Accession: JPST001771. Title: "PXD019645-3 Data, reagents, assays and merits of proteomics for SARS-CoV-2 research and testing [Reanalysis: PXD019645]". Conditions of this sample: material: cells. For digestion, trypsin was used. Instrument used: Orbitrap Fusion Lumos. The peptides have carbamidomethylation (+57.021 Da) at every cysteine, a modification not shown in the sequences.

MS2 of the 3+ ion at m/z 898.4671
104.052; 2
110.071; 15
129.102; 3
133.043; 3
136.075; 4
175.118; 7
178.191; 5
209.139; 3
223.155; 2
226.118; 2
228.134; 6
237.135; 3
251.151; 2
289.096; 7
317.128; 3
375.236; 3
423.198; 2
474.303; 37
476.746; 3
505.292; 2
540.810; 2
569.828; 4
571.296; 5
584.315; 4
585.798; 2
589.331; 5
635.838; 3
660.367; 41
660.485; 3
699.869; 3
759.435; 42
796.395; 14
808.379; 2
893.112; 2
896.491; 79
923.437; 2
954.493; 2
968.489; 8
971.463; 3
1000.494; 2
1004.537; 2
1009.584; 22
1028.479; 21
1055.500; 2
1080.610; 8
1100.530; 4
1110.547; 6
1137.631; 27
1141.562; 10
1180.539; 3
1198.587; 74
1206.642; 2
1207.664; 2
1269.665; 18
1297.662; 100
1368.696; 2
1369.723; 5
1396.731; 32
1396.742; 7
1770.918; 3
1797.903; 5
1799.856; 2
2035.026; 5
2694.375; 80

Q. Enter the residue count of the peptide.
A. It has 25 residues.

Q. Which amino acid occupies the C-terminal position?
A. Arginine, written R.

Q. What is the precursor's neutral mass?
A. A neutral mass of 2692.379 Da follows from (m/z − 1.00728) × 3.

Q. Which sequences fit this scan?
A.
#1 VQAERPDTMLGVVCGALHVADVSLR - secure

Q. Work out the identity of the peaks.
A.
175.12 y(1)+
375.24 y(3)+
474.30 y(4)+
589.33 y(5)+
660.37 y(6)+
759.44 y(7)+
896.49 y(8)+
1009.58 y(9)+
505.29 y(9)++
1080.61 y(10)+
540.81 y(10)++
1137.63 y(11)+
1396.74 y(13)+
228.13 b(2)+
584.32 b(5)+
796.40 b(7)+
1028.48 b(9)+
1141.56 b(10)+
571.30 b(10)++
1198.59 b(11)+
1297.66 b(12)+
1396.73 b(13)+
1797.90 b(17)+
1110.55 b(21)++
1269.67 a(12)+
209.14 internal HV-CO
223.16 internal LH-CO
237.14 internal HV
251.15 internal LH
289.10 internal CGA
317.13 internal VCG
423.20 internal HVAD
104.05 immonium M
110.07 immonium H
133.04 immonium C(cam)

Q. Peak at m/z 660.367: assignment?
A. m/z 660.367: y(6)+, the last 6 residues (ADVSLR), charge 1+.

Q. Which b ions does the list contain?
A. b2, b5, b7, b9, b10, b11, b12, b13, b17 and b21.

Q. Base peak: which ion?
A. The ion at m/z 1297.662 is b(12)+, corresponding to the first 12 residues (VQAERPDTMLGV), charge 1+.

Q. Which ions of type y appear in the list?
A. y1, y3, y4, y5, y6, y7, y8, y9, y10, y11 and y13.